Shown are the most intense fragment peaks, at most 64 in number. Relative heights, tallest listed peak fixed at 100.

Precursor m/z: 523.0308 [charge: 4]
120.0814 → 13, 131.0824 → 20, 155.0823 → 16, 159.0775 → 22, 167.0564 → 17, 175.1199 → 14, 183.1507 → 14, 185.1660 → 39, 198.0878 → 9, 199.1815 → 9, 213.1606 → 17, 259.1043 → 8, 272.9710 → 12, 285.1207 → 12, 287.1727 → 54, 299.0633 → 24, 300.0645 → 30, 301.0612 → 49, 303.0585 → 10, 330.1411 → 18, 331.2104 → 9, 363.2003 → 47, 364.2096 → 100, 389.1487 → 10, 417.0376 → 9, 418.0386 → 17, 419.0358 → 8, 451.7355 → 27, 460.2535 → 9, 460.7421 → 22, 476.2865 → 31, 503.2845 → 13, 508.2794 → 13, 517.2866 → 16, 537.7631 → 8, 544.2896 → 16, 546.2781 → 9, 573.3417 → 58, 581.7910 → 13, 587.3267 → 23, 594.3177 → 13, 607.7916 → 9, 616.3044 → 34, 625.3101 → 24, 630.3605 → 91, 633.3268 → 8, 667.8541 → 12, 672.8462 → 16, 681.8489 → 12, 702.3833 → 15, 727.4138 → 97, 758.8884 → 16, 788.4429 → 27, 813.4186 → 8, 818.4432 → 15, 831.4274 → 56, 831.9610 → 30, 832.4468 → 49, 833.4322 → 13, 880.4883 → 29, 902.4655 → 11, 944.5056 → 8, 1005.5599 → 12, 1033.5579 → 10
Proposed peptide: ASGNPSGGAHRGLSIPGPLTSR
Conf.: secure, 99%
Elemental formula: C87H145N31O29
Error: +5.6 ppm
Intensity explained: 55%
Protein: Uncharacterized protein C16orf46 (C16orf46, Q6P387)
Residues: 185-206
Residues whose order the peaks leave open: A1-S2, G3-N4, G7-L13, T20-S21
Explained peaks: a2 = 131.08, internal PG = 155.08, b2 = 159.08, y1 = 175.12, b3-H2O = 198.09, internal SGN = 259.10, y5²⁺ = 287.17, b4 = 330.14, y3 = 363.20, y7²⁺ = 364.21, y4 = 476.29, y5 = 573.34, b13²⁺ = 581.79, y18³⁺ = 587.33, b14-H2O²⁺ = 616.30, b14²⁺ = 625.31, y6 = 630.36, b15-H2O²⁺ = 672.85, b15²⁺ = 681.85, y7 = 727.41, b17²⁺ = 758.89, y16²⁺ = 788.44, y17²⁺ = 831.96, y18²⁺ = 880.49

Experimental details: The sample originates from Homo sapiens. Proteins were proteolysed with trypsin. Method used for fragmentation: HCD.